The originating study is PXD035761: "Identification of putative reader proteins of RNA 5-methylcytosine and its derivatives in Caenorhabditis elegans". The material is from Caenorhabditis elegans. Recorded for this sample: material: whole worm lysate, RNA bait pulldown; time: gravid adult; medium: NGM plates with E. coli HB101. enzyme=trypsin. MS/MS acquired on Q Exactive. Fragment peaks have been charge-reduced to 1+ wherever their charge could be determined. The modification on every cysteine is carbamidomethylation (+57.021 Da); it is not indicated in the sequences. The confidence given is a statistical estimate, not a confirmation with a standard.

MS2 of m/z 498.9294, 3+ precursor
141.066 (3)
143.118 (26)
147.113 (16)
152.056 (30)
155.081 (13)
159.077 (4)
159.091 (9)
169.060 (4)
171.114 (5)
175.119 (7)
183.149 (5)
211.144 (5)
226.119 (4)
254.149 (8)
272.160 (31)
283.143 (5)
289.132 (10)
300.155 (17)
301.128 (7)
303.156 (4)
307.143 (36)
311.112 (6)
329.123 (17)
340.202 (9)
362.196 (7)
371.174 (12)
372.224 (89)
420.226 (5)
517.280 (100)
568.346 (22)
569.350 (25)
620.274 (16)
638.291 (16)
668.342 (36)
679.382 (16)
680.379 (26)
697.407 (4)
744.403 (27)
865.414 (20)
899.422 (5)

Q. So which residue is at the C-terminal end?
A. K, lysine.

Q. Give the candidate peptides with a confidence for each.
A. AVGHGDTIGGIPICK
Probability correct: 99%

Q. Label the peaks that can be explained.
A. a2 at 143.118, y1 at 147.113, b2 at 171.114, int. TIG-18 at 254.149, int. TIG at 272.160, y2-18 at 289.132, y2 at 307.143, int. PIC at 371.174, y3 at 420.226, y4 at 517.280, b7-18 at 620.274, b7 at 638.291, y7 at 744.403, b10 at 865.414

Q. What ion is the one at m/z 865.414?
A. The m/z 865.414 peak is b10, meaning the first 10 residues (AVGHGDTIGG), charge 1+.

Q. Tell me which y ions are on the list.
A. y1, y2, y3, y4 and y7.

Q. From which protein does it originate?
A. C3H1-type domain-containing protein (CELE_Y53G8AR.9, Q9N3F7), residues 134 to 148.